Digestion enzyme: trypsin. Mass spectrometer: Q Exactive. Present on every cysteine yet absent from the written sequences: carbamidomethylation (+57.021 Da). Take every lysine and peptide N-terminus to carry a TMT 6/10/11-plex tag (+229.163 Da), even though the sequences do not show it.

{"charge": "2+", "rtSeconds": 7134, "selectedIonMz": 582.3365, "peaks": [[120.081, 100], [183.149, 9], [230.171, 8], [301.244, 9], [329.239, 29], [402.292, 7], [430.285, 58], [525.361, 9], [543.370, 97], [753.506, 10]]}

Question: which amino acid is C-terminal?
Methionine, i.e. M.

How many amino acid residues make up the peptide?
8 residues in total.

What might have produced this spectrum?
1. VTIPIFNM - 98%

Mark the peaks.
120.081 = F immonium | 230.171 = tag ion | 301.244 = a1 | 329.239 = b1 | 402.292 = a2 | 430.285 = b2 | 525.361 = b3-H2O | 543.370 = b3 | 753.506 = b5

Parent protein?
Apolipoprotein Bb, tandem duplicate 1 isoform X1 (apobb.1, A0A8M2B7H0), residues 2577 to 2584.

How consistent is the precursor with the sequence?
Calc. m/z 582.3384, error -3.3 ppm.

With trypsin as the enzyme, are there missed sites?
Zero missed sites.

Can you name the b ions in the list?
b1, b2, b3 and b5.